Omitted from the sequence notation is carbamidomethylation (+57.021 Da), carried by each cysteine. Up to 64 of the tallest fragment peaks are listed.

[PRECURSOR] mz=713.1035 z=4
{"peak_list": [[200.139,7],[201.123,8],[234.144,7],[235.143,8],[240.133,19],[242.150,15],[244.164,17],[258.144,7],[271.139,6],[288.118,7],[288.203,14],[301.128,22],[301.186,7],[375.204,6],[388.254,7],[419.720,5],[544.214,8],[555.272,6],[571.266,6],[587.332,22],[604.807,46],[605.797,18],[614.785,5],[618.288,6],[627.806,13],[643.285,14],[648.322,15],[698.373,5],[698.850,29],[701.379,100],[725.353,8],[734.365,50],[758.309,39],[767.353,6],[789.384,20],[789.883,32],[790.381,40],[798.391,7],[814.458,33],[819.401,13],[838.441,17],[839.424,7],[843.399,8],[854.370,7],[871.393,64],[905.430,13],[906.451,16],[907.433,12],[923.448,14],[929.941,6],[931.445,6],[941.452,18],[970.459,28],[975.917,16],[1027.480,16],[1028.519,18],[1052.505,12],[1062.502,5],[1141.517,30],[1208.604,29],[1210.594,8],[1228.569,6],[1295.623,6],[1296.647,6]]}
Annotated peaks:
ion	m/z
y3 +LQK	388.25
y6 +PTD	701.38
y7 +H	838.44
y7(2+)	419.72
y10 +PCL	1208.60
y10(2+)	604.81
y11(2+) +S	648.32
y12(2+) +T	698.85
y13(2+) +A	734.37
y14(2+) +Q	798.39
b2 +YH	301.13
b4 +NE	544.21
b5 +V	643.29
b6 +D	758.31
b7 +I	871.39
b8 +V	970.46
b9 +G	1027.48
b10 +N	1141.52
b10(2+)	571.27
b11(2+) +I	627.81
y2-NH3	258.14
y13-H2O(2+)	725.35
y14-H2O(2+)	789.38
y14-NH3(2+)	789.88
b7-NH3	854.37
a7	843.40
int(IQ)	242.15
int(VGN)	271.14
int(PTDLQ)	555.27
y14-NH3(2+) M+1	790.38
First choice: YHNEVDIVGNIQATSPCLHPTDLQK (prob. 99%)
Mods: only the fixed ones | Formula: C123H193N35O41S | Calculated monoisotopic mass: 2848.3814 Da | Precursor mass error: +1.2 ppm | Matched intensity: 65% | Cleavages seen: 16 of 24 | Protein: N-acylneuraminate cytidylyltransferase (CMAS, Q8NFW8) | Location: 132-156

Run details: Organism(s): Homo sapiens. Experimental condition: strain: K562; treatment: none (nuclear proteome); extract: nuclear extract, FASP digest; method: label-free, SAX fractionation; fraction: SAX pH 6. Precursors were fragmented using HCD.